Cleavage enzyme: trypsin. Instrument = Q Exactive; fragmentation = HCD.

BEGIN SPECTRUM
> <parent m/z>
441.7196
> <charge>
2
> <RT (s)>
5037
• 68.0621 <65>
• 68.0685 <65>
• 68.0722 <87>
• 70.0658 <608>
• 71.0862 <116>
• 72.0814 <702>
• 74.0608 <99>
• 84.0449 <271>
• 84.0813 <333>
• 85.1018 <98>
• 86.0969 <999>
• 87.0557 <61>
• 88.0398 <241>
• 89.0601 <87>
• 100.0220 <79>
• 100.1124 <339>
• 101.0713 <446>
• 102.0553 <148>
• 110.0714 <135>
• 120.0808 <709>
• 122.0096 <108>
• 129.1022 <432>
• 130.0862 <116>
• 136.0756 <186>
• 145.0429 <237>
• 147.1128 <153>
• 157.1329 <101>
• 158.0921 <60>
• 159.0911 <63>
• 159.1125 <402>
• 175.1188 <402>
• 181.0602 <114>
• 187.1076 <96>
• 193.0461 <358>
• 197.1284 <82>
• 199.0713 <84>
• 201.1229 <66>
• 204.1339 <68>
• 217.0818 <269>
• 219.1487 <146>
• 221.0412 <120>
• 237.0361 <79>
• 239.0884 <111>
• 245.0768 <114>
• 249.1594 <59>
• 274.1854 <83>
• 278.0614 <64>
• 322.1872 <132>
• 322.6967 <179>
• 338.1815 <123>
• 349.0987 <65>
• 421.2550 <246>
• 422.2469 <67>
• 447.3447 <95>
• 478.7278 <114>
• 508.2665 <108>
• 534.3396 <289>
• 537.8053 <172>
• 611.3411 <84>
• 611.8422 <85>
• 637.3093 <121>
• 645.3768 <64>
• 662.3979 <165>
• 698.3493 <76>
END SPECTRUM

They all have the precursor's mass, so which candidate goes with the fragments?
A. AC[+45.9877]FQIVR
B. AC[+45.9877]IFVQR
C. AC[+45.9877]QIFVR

C; AC[+45.9877]QIFVR. For the b and y ions, the match counts are 4 for A, 3 for B and 7 for C.

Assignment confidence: 99%
Peak annotations: y1 175.1188 | y2 274.1854 | y3 421.2550 | y4 534.3396 | y5 662.3979 | b2 221.0412 | b3 349.0987 | y1-17 158.0921 | y5-17 645.3768 | a2 193.0461 | immonium V 72.0814 | immonium Q-17 84.0449 | immonium L/I 86.0969 | immonium Q 101.0713 | immonium F 120.0808